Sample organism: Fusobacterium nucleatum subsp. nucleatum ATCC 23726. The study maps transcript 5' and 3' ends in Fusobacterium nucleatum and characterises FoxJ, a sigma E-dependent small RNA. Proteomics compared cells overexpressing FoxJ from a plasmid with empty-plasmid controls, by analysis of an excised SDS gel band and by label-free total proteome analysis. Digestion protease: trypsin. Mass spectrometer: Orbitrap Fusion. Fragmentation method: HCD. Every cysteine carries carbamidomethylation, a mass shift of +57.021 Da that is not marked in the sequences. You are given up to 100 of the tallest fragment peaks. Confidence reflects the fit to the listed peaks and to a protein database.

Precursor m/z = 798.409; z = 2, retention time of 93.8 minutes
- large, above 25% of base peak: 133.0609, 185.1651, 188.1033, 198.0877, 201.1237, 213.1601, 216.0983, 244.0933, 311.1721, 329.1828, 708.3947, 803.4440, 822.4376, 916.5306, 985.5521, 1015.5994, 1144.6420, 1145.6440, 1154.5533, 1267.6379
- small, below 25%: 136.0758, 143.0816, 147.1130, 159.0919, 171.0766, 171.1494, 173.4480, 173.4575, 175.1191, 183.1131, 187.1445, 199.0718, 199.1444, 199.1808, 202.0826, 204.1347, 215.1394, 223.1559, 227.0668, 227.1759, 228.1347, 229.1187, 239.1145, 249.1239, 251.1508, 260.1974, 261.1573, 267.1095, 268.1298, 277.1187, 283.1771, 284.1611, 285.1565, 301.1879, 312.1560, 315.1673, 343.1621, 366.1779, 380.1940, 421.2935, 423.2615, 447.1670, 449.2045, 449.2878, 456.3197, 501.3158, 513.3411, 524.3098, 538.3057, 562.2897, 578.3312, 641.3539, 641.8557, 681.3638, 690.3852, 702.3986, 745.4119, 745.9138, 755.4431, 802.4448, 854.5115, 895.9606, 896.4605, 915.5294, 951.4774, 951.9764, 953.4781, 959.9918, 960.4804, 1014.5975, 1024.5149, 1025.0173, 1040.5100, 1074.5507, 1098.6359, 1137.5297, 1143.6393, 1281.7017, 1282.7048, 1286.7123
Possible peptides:
  NTLINSMNPSTYLK (firm, 99%)
Modifications: none
Intensity explained: 37%
Source protein: Creatinase (HMPREF0397_1178, D5RD93)
Location: 280-293
Stretches of unproven order: N1-T2, P9-S10
Marked peaks: 708.39: y6, 216.10: b2, 1154.55: y10, 329.18: b3, 311.17: b3-H2O, 198.09: b2-H2O, 188.10: a2, 822.44: y7, 1267.64: y11, 147.11: y1, 1040.51: y9, 260.20: y2, 301.19: a3, 136.08: imm Y, 423.26: y3, 524.31: y4, 953.48: y8, 1137.53: y10-NH3, 449.20: internal-PSTY, 312.16: b3-NH3, 315.17: internal-INS, 562.29: internal-PSTYL, 447.17: internal-NSMN, 690.39: y6-H2O, 199.07: b2-NH3